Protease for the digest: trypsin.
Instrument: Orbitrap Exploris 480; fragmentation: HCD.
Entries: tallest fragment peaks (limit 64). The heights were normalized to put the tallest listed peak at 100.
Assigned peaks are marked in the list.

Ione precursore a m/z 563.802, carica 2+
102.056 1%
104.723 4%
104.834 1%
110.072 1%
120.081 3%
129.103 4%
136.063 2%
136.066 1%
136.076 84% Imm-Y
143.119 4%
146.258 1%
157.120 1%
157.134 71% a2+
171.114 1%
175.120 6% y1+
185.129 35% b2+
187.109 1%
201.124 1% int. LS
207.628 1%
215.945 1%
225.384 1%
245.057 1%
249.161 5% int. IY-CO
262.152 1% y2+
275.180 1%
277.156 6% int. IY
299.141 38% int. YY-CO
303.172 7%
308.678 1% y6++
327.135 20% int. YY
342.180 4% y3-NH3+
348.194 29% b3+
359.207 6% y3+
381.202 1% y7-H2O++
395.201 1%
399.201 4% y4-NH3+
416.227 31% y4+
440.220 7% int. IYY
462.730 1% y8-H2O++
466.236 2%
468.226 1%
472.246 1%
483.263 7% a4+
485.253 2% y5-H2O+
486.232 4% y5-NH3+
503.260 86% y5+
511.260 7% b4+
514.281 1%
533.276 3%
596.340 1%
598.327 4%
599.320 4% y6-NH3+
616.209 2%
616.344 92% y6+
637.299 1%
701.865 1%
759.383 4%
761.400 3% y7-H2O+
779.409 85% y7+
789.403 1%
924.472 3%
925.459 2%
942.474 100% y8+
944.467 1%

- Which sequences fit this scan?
  AIYYLSGPSR, near certain, 99%

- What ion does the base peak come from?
  That peak, m/z 942.474, is y8+: the last 8 residues (YYLSGPSR), charge 1+.